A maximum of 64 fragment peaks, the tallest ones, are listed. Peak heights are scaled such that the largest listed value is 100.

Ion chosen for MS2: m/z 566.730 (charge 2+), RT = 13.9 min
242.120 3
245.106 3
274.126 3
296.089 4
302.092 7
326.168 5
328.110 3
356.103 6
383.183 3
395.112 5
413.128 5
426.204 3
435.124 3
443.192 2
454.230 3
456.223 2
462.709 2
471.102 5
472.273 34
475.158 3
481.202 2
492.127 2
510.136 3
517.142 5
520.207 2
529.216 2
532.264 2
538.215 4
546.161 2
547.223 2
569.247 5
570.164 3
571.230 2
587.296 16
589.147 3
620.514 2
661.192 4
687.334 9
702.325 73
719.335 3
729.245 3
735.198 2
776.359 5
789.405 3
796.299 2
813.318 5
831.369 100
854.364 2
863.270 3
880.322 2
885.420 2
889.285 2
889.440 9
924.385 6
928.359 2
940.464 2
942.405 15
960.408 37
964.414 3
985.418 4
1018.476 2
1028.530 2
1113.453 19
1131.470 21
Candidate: GDEEDDPLDK
Confidence: secure, 99%
Other contenders: none close
Elemental formula: C45H69N11O23; Calculated mass: 1131.4568 Da; Backbone bonds with an ion: 6 of 9; Source protein: ATPase AAA-type core domain-containing protein (PDIGIT_LOCUS15033, A0A9W4UWV2); Location: 423-432; Precursor neutral mass: 1131.445 Da; Residues the ladder does not order: P7-K10
Ion assignments: 472.273 -> y4, 587.296 -> y5, 702.325 -> y6, 831.369 -> y7, 960.408 -> y8, 538.215 -> y9++, 302.092 -> b3, 546.161 -> b5, 661.192 -> b6, 942.405 -> y8-H2O, 529.216 -> y9-H2O++, 413.128 -> b4-H2O, 326.168 -> internal DPL, 328.110 -> internal DDP

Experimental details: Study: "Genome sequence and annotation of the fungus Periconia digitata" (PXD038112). Taxon: Periconia digitata. Experimental condition: strain: Y3 (CNCM I-4278); material: mycelium. Digested with trypsin. For these measurements the instrument was timsTOF Pro.